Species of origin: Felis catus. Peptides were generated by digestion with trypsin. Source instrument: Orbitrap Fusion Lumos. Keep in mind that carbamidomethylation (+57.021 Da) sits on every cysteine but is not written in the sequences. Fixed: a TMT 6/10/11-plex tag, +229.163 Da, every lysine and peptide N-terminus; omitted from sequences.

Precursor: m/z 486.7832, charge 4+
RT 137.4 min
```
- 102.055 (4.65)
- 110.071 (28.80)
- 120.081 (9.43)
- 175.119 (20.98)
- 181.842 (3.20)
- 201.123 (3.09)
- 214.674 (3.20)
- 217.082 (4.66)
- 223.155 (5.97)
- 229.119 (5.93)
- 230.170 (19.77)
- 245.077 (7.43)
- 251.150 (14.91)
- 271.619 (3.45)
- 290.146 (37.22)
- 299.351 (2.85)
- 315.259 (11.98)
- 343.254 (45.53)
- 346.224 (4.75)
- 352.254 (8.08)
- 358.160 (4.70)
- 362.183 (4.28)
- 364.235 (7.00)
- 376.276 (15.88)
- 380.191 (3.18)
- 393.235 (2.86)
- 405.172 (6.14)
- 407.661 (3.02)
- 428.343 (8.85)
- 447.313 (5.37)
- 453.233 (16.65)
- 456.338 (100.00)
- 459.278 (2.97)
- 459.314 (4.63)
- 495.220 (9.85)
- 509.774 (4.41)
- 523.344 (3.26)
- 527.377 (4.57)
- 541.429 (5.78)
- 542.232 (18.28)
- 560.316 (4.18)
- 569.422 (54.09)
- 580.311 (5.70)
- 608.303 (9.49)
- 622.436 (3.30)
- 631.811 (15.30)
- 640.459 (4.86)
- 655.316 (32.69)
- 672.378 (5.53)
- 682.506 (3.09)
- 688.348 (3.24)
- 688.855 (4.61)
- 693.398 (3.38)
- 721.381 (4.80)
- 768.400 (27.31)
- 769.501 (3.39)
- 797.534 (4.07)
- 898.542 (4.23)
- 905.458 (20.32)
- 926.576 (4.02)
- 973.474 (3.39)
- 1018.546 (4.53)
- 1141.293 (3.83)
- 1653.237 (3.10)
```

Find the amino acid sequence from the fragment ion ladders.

Precursor (4+) at m/z 486.7832: neutral mass 1943.104 Da.

y series, read from the C-terminus, starting from water plus a proton (19.018):
y1 175.119: +156.101 = R
y2 290.146: +115.027 = D
y3 405.172: +115.026 = D
y4 542.232: +137.060 = H
y5 655.316: +113.084 = L/I
y6 768.400: +113.084 = L/I
y7 905.458: +137.058 = H
y8 1018.546: +113.088 = L/I
From: last y ion; to: whole peptide (MH+); difference: 925.56 = unidentified residues

In the b series, reading runs from the N-terminus and begins at a proton (1.007):
b1 343.254: +342.247 = L/I with the terminal +229.16
b2 456.338: +113.084 = L/I
b3 569.422: +113.084 = L/I
b4 682.506: +113.084 = L/I
b5 797.534: +115.028 = D
b6 926.576: +129.042 = E

matched_peptide = LIILDEIHLLHDDR; calculated_mass = 1943.104 Da. Telling L from I takes more than these masses.

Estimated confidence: secure, 99%
Annotation: b2 = 456.34, b3 = 569.42, b1 = 343.25, y2 = 290.15, y5 = 655.32, Imm-H = 110.07, y6 = 768.40, y1 = 175.12, y7 = 905.46, whole tag = 230.17, y4 = 542.23, y7^2 = 453.23, y10^2 = 631.81, int(IH) = 251.15, a1 = 315.26, int(DEIH) = 495.22, a2 = 428.34, int(DE) = 245.08, int(IHL) = 364.24, y3 = 405.17, int(IH-CO) = 223.16, int(LD) = 229.12, a3 = 541.43, int(LDE) = 358.16, int(DE-CO) = 217.08, Imm-E = 102.06, y11^2 M+1 = 688.86, y8 = 1018.55, y8^2 = 509.77, int(EIH-H2O) = 362.18, b5 = 797.53, b6 = 926.58, y4^2 = 271.62, y11^2 = 688.35, int(EIH) = 380.19, int(LD-CO) = 201.12, b4 = 682.51